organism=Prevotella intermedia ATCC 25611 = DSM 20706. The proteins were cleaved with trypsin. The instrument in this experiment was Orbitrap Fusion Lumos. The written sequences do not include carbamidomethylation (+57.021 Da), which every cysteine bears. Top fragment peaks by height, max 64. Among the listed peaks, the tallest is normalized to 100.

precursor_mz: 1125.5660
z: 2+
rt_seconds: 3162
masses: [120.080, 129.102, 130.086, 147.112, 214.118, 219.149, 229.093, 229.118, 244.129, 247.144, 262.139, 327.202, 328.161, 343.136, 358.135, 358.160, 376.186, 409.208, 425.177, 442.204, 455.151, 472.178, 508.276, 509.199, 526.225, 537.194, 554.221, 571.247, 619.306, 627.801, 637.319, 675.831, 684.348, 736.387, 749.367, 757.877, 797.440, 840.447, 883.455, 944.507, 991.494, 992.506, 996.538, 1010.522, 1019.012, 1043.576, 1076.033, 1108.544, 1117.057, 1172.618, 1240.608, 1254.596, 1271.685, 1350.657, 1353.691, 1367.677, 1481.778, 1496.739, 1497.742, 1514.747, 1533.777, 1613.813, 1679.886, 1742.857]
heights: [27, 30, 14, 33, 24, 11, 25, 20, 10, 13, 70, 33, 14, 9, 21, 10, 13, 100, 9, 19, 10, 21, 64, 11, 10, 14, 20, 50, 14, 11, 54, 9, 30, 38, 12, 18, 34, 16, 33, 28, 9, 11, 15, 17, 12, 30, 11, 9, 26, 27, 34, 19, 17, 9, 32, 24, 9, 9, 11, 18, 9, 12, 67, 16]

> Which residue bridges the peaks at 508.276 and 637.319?
The gap amounts to 129.043; the matching residue is glutamate (E) at residue mass 129.043.

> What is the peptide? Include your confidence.
1) VNNNEPTKLDELFVEVFDK - 99%

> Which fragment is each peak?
[(120.08, "Imm-F"), (129.10, "y1-H2O"), (130.09, "y1-NH3"), (147.11, "y1"), (214.12, "b2"), (219.15, "internal-FV-CO"), (229.09, "internal-NN"), (229.12, "internal-LD"), (244.13, "y2-H2O"), (247.14, "internal-FV"), (262.14, "y2"), (327.20, "internal-PTK"), (328.16, "b3"), (343.14, "internal-NNN"), (358.14, "internal-NNE"), (358.16, "internal-LDE"), (376.19, "internal-FVE"), (409.21, "y3"), (425.18, "b4-NH3"), (442.20, "b4"), (472.18, "internal-NNNE"), (508.28, "y4"), (554.22, "b5-NH3"), (571.25, "b5"), (619.31, "y5-H2O"), (627.80, "b11^2"), (637.32, "y5"), (675.83, "b12-NH3^2"), (684.35, "b12^2"), (736.39, "y6"), (749.37, "b13-NH3^2"), (757.88, "b13^2"), (840.45, "y14^2"), (883.46, "y7"), (992.51, "b9-H2O"), (996.54, "y8"), (1010.52, "b9"), (1019.01, "y17^2"), (1076.03, "y18^2"), (1117.06, "parent-NH3^2"), (1240.61, "y10"), (1254.60, "b11"), (1350.66, "b12-NH3"), (1353.69, "y11"), (1367.68, "b12"), (1481.78, "y12"), (1496.74, "b13-H2O"), (1497.74, "b13-H2O isotope"), (1514.75, "b13"), (1613.81, "b14"), (1679.89, "y14"), (1742.86, "b15")]

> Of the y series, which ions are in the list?
y1, y2, y3, y4, y5, y6, y7, y8, y10, y11, y12, y14, y17 and y18.

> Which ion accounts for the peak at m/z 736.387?
The m/z 736.387 peak is y6, meaning the last 6 residues (VEVFDK), charge 1+.

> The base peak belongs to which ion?
What appears at m/z 409.208 is y3, namely the last 3 residues (FDK), charge 1+.